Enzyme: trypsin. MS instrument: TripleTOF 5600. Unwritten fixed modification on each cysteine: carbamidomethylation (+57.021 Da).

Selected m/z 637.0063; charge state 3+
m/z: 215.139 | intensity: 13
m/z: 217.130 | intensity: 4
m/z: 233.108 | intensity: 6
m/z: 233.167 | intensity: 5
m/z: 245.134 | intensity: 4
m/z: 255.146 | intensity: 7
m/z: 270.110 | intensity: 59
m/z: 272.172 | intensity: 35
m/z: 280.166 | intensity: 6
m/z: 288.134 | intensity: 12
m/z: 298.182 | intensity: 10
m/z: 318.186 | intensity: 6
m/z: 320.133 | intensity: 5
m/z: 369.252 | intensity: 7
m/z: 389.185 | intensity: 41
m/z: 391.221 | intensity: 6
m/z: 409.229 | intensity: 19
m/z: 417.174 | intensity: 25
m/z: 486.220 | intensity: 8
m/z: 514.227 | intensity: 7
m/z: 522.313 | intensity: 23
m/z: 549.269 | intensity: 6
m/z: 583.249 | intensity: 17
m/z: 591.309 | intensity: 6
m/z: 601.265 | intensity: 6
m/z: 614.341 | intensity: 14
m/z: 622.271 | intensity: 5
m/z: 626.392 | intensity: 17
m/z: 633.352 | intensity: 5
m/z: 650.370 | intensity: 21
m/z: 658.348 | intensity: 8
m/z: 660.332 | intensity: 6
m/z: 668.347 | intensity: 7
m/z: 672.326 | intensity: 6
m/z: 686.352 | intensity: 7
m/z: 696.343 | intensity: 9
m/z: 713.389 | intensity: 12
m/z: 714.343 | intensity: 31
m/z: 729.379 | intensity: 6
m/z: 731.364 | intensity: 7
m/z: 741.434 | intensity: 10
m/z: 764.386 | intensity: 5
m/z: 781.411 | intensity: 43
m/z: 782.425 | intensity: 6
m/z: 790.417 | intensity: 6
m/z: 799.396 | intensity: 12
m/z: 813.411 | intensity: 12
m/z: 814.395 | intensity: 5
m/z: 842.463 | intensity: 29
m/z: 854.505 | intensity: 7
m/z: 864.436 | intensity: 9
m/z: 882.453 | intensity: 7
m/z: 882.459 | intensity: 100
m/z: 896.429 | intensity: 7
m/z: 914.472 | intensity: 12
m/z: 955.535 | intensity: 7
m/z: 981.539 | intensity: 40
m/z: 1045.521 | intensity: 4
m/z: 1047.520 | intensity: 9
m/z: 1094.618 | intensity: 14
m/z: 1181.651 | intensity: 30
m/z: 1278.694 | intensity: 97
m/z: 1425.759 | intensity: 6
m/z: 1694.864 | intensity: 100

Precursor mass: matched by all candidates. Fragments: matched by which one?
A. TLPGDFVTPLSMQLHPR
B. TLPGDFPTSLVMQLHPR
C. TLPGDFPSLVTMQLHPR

C, TLPGDFPSLVTMQLHPR. b and y ions matched in the spectrum: 12 for A, 12 for B and 15 for C.

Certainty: 99%
Peak assignments:
  215.139 b2
  255.146 y2-NH3
  270.110 internal PGD
  272.172 y2
  391.221 y3-H2O
  409.229 y3
  417.174 internal PGDF
  514.227 internal PGDFP
  522.313 y4
  633.352 y5-NH3
  650.370 y5
  713.389 y12^2
  764.386 y6-NH3
  781.411 y6
  790.417 y14-H2O^2
  799.396 y14^2
  864.436 y7-H2O
  882.459 y7
  981.539 y8
  1094.618 y9
  1181.651 y10
  1278.694 y11
  1425.759 y12
  1694.864 y15